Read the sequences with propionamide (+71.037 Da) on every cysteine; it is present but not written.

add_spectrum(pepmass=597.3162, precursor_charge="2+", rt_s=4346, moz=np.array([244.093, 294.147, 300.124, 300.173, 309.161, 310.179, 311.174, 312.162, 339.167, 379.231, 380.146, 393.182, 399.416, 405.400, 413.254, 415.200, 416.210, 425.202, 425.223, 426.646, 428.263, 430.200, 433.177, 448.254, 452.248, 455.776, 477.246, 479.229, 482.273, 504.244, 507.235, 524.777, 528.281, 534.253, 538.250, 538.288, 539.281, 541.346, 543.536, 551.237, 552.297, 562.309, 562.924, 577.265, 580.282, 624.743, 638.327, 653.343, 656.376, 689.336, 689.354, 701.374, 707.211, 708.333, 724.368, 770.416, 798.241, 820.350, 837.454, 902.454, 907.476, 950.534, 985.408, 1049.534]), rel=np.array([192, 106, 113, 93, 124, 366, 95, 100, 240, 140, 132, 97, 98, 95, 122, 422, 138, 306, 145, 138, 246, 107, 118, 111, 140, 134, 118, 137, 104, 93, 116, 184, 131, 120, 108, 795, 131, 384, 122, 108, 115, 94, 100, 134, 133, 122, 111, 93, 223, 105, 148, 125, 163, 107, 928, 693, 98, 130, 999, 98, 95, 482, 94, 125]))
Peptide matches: {"ENILWLDYK": "99%"}
Mods: none | Formula: C57H84N12O16 | Calculated mass: 1192.6128 Da | Mass error: +4.2 ppm | Bonds covered: 6 of 8 | Protein match: Pyruvate kinase PKM (PKM, P14618) | Position in protein: 154-162 | Order not fixed by the main ion series: E1-N2, Y8-K9
Ions assigned: y6 at 837.454 | y5 at 724.368 | y4 at 538.288 | y7 at 950.534 | internal WLD at 415.200 | y2 at 310.179 | y3 at 425.202 | b3-18 at 339.167 | b2 at 244.093 | b4-18 at 452.248 | internal LWLD at 528.281 | internal ILW at 413.254 | b5-18 at 638.327

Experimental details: The sample originates from Homo sapiens. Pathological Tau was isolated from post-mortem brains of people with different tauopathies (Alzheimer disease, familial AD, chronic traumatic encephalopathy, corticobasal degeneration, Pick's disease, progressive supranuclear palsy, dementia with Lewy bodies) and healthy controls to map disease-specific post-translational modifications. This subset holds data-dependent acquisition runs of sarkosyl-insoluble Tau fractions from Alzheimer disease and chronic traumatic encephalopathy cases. Peptides were produced with trypsin as the protease. Run on timsTOF Pro.